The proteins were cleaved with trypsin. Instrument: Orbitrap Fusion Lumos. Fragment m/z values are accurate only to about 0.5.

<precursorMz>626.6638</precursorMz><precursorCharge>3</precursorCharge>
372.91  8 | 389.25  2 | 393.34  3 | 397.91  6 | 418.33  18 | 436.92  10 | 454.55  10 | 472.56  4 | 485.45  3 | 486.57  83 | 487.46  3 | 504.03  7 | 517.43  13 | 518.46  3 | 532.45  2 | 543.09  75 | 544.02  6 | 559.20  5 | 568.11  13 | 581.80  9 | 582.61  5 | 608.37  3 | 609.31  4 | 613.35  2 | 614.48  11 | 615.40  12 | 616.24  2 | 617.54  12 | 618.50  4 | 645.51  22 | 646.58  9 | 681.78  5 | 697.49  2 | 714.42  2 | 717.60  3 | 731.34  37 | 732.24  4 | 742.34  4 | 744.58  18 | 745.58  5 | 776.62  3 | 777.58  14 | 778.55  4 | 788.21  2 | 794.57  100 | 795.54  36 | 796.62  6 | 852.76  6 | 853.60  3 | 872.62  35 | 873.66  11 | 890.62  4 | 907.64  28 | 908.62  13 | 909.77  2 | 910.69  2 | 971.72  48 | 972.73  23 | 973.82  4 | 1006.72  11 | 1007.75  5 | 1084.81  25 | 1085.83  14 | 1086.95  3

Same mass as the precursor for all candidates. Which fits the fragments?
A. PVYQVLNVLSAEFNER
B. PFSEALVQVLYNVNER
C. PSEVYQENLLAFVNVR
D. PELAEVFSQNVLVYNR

Answer: B, PFSEALVQVLYNVNER. Matched b and y fragment ions: 5 for A, 17 for B, 2 for C and 2 for D.

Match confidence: very strong
What each peak is: y3 at 418.33, y4 at 517.43, y6 at 794.57, y6^2 at 397.91, y7 at 907.64, y7^2 at 454.55, y8 at 1006.72, y8^2 at 504.03, y9^2 at 568.11, b5 at 532.45, b6 at 645.51, b7 at 744.58, b8 at 872.62, b8^2 at 436.92, b9 at 971.72, b9^2 at 486.57, b10 at 1084.81, b10^2 at 543.09, b13^2 at 731.34, b14^2 at 788.21, y5-17 at 614.48, y6-18 at 776.62, y6-17 at 777.58, y7-17 at 890.62, b11-18^2 at 615.40, y10^2 or a6 at 617.54, y4 13C at 518.46, b6 13C at 646.58, b7 13C at 745.58, y6-17 13C at 778.55, y6 13C at 795.54, b8 13C at 873.66, y7 13C at 908.62, b9 13C at 972.73, y8 13C at 1007.75, b10 13C at 1085.83